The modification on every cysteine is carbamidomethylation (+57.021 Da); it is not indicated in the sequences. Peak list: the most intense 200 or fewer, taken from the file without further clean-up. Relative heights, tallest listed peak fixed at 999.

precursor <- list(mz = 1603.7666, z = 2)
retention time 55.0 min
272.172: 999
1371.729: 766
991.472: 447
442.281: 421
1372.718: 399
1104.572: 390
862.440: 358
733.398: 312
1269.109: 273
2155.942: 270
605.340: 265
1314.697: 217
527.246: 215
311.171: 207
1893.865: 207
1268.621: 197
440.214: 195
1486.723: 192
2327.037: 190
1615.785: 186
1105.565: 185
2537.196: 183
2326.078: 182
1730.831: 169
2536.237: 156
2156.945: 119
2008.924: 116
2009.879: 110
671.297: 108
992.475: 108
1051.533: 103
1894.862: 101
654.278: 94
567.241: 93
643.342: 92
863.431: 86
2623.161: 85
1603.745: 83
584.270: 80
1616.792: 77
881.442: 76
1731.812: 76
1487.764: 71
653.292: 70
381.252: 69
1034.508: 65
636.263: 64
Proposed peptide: GSPVNESPLGLFDYDEDGPILEEQYGIPR (very strong, 99%)
PTMs: none; Mass error: +3.0 ppm; Matched intensity: 84%; Backbone bonds with an ion: 18 of 28; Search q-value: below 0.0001; Stretches of unproven order: G1-E6, P8-L9, G10-L11, P19-I20, G26-I27, P28-R29
Marked peaks: 272.17: y2; 311.17: internal-PVN; 381.25: internal-PLGL; 440.21: internal-PVNE; 442.28: y4; 527.25: internal-PVNES; 567.24: b6-NH3; 584.27: b6; 605.34: y5; 643.34: internal-PLGLFD; 653.29: b7-H2O; 654.28: b7-NH3; 671.30: b7; 733.40: y6; 862.44: y7; 863.43: b9-H2O; 881.44: b9; 991.47: y8; 992.48: y8 13C; 1034.51: b11-NH3; 1051.53: b11; 1104.57: y9; 1268.62: y22(2+); 1314.70: y11; 1371.73: y12; 1486.72: y13; 1615.79: y14; 1616.79: y14 13C; 1730.83: y15; 1893.87: y16; 1894.86: y16 13C; 2008.92: y17; 2155.94: y18; 2156.95: y18 13C; 2326.08: y20; 2327.04: b22-H2O; 2536.24: y22

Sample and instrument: Taxon: Burkholderia sp. H5.7(2011). Sample conditions: strain: SRS-46; genome: SAMN08567954; material: cells; treatment: untreated (no uranium); dose: 0 µM uranium; time: 1 day; medium: 4 M medium with 0.04% yeast extract. Enzyme used for proteolysis: trypsin. Recorded on Q Exactive.